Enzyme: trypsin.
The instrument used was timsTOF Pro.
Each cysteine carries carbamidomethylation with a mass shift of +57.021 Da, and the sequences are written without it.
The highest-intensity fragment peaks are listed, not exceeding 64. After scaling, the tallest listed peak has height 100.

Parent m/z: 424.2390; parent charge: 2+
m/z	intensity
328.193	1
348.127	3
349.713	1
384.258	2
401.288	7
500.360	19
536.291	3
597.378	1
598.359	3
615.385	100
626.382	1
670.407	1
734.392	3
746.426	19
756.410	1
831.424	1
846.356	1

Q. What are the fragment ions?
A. 348.127 (b3); 384.258 (y3-NH3); 401.288 (y3); 500.360 (y4); 597.378 (y5-H2O); 598.359 (y5-NH3); 615.385 (y5); 746.426 (y6)

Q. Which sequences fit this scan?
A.
- TMDVLIR, 0.99

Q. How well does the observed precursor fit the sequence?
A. The m/z calculates to 424.2389, so the error is +0.1 ppm.

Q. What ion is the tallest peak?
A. The peak at m/z 615.385 belongs to y5, i.e. the last 5 residues (DVLIR), charge 1+.

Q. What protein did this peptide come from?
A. Uncharacterized protein (L915_00990, W2HNP2), residues 27 to 33 (not unique: other genes encoding it, 2).